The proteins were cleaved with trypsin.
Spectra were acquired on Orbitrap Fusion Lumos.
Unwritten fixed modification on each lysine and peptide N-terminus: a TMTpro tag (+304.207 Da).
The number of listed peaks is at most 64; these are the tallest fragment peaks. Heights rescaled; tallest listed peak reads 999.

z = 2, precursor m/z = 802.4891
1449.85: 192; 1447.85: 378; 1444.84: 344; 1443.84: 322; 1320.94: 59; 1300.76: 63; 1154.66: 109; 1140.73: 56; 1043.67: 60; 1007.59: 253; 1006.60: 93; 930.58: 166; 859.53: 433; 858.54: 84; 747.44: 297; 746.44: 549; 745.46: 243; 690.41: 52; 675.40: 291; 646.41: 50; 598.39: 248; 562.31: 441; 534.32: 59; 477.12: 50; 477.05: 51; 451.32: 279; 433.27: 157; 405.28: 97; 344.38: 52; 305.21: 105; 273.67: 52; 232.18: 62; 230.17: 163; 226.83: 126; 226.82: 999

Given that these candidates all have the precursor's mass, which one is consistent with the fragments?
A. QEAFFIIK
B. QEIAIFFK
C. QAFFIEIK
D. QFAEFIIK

It's B: QEIAIFFK. Matches (b and y ions) = 3 for A, 10 for B, 2 for C and 2 for D.

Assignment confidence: secure
Annotation: 305.21 -> intact tag | 405.28 -> a1 | 433.27 -> b1 | 451.32 -> y1 | 534.32 -> a2 | 562.31 -> b2 | 598.39 -> y2 | 675.40 -> b3 | 745.46 -> y3 | 746.44 -> b4 | 858.54 -> y4 | 859.53 -> b5 | 1006.60 -> b6 | 1154.66 -> y7-NH3